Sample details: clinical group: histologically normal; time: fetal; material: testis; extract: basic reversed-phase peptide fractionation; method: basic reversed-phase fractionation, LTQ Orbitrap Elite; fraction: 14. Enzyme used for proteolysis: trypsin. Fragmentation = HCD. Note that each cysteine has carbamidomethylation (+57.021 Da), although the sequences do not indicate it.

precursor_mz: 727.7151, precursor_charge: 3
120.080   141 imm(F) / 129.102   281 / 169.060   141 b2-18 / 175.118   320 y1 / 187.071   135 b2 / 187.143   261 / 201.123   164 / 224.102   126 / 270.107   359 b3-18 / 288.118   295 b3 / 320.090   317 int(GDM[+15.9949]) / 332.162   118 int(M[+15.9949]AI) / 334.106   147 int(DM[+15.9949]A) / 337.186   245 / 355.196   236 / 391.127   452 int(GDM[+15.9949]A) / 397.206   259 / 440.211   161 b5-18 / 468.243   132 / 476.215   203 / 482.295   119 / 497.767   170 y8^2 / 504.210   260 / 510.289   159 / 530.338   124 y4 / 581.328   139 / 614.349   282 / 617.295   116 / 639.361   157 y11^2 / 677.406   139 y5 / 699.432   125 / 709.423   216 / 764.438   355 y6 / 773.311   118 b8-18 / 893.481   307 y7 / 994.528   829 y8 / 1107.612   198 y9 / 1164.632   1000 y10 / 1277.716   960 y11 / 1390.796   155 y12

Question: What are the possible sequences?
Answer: EGTIGDM[+15.9949]AILGITESFQVKR, probability 0.99